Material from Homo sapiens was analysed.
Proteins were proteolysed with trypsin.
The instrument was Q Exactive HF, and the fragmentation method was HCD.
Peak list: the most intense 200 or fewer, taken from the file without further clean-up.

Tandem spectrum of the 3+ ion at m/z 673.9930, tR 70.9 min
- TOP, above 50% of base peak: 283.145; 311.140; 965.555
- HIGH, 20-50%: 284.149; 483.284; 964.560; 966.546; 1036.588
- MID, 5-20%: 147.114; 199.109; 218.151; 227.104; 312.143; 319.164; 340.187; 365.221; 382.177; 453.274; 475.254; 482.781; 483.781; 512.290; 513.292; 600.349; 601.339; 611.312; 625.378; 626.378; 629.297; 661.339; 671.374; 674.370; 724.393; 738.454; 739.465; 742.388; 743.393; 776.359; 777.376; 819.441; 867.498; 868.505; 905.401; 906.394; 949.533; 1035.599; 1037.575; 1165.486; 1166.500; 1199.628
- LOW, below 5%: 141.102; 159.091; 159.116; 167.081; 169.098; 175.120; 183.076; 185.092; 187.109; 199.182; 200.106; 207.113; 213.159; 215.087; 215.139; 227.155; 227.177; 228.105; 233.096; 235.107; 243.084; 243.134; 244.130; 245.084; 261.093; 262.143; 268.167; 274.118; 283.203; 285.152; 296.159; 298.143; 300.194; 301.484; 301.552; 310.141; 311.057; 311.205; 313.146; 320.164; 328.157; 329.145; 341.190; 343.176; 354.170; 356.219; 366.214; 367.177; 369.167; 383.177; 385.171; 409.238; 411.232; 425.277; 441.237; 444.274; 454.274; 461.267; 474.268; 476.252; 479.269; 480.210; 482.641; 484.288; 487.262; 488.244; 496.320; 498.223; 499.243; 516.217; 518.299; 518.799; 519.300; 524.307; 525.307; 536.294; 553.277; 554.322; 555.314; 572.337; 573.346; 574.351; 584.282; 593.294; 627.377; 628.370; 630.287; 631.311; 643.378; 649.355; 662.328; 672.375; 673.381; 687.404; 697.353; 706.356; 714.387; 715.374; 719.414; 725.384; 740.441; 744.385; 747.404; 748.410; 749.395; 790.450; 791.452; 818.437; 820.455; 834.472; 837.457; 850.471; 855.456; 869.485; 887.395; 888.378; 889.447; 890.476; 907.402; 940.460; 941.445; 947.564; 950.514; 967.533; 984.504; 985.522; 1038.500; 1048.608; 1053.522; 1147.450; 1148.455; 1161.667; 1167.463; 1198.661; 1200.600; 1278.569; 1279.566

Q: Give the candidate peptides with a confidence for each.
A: MGPTELLIEMEDWK(+27.99)GDK
ID confidence: fairly confident

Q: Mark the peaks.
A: 147.114 -> y1; 159.091 -> Imm-W; 244.130 -> y2-H2O; 262.143 -> y2; 319.164 -> y3; 320.164 -> y3 iso1; 369.167 -> b4-H2O; 475.254 -> y4; 516.217 -> b5; 629.297 -> b6; 661.339 -> y5; 714.387 -> a7; 742.388 -> b7; 743.393 -> b7 iso1; 776.359 -> y6; 837.457 -> b8-H2O; 855.456 -> b8; 887.395 -> y7-H2O; 888.378 -> y7-NH3; 905.401 -> y7; 984.504 -> b9; 1147.450 -> y9-H2O; 1148.455 -> y9-H2O iso1; 1165.486 -> y9; 1166.500 -> y9 iso1; 1278.569 -> y10; 1279.566 -> y10 iso1

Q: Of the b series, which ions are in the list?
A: b5, b6, b7, b8 and b9.

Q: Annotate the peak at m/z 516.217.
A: The ion b5 accounts for m/z 516.217: the first 5 residues (MGPTE), charge 1+.